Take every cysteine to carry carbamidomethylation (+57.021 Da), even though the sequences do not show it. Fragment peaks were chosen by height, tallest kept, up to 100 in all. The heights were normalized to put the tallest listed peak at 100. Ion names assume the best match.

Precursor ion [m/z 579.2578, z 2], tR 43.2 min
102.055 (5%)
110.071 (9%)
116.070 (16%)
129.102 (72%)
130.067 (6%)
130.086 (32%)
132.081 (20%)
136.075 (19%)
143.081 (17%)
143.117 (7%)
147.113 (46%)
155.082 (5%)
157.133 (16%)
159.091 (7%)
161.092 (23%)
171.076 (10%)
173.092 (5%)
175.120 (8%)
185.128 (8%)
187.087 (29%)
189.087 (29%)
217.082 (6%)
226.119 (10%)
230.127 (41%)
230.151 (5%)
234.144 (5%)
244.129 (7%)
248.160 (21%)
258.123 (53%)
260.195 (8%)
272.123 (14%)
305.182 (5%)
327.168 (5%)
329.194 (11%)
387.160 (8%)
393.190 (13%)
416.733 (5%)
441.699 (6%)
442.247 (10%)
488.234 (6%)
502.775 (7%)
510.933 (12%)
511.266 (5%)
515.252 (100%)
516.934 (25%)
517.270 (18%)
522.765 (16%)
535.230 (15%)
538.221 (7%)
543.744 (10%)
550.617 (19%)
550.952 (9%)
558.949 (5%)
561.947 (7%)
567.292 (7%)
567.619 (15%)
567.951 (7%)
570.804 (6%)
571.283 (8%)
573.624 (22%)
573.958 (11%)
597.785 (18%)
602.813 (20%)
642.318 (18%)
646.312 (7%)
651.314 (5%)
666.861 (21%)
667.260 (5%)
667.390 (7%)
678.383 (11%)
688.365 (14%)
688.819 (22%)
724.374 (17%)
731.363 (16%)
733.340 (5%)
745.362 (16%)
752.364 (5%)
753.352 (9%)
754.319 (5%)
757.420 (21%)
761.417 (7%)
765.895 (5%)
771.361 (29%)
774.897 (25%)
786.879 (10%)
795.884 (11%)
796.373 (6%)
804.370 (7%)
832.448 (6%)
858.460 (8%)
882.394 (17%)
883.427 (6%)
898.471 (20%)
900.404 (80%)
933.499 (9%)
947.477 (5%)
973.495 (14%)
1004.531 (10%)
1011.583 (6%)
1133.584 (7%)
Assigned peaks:
imm. E 102.055
imm. H 110.071
y1-H2O 129.102
y1-NH3 130.086
y1 147.113
imm. W 159.091
a2 230.127
y2 234.144
b2 258.123
y3 305.182
y8-H2O^2+ 441.699
y9-NH3^2+ 535.230
y9^2+ 543.744
y5 571.283
y6 642.318
y7-H2O 753.352
y7 771.361
y8-H2O 882.394
y8 900.404
Sequence: AWEEAEHASK
Confidence: 90%
Modified residues: none
Monoisotopic mass: 1156.5149 Da
Cleavages seen: 8 of 9
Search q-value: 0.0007
Precursor neutral mass: 1156.501 Da
Residues the ladder does not order: E6-H7

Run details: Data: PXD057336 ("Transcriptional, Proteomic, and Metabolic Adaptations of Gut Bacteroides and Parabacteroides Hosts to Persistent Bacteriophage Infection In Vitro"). Proteins were subjected to digestion with trypsin. Measured on Orbitrap Exploris 480 (HCD).